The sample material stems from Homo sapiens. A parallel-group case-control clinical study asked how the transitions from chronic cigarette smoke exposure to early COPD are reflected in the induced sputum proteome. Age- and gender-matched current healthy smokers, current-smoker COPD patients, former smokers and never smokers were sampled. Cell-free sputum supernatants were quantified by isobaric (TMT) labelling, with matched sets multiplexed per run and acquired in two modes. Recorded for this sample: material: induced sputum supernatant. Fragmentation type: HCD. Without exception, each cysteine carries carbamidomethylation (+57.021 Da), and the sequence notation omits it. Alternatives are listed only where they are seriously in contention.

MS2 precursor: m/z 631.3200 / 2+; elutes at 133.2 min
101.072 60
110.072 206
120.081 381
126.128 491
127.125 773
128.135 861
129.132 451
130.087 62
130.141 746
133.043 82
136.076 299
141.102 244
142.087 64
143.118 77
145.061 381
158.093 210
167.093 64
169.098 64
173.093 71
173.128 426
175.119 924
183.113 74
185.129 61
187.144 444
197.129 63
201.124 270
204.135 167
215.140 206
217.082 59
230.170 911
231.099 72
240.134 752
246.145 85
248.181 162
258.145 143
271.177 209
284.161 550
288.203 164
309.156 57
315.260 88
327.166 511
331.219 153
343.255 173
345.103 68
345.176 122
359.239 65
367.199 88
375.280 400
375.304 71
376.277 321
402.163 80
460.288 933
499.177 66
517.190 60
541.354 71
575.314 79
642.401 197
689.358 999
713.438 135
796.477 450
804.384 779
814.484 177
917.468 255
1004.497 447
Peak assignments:
175.119,y1+
288.203,y2+
359.239,y3+
460.288,y4+
575.314,y5+
689.358,y7+
804.384,y8+
917.468,y9+
1004.497,y10+
145.061,b1+
258.145,b2+
345.176,b3+
158.093,y1-NH3+
271.177,y2-NH3+
240.134,b2-H2O+
327.166,b3-H2O+
345.103,int(DGGD)
Matches:
  [+43.0058]-TLSLDGGDTAIR | confident
PTMs: carbamylation on the N-terminus | Calculated monoisotopic mass: 1260.6310 Da | Precursor mass error: -4.4 ppm | Share of listed intensity explained: 39% | Species: Homo sapiens | Neutral mass: 1260.625 Da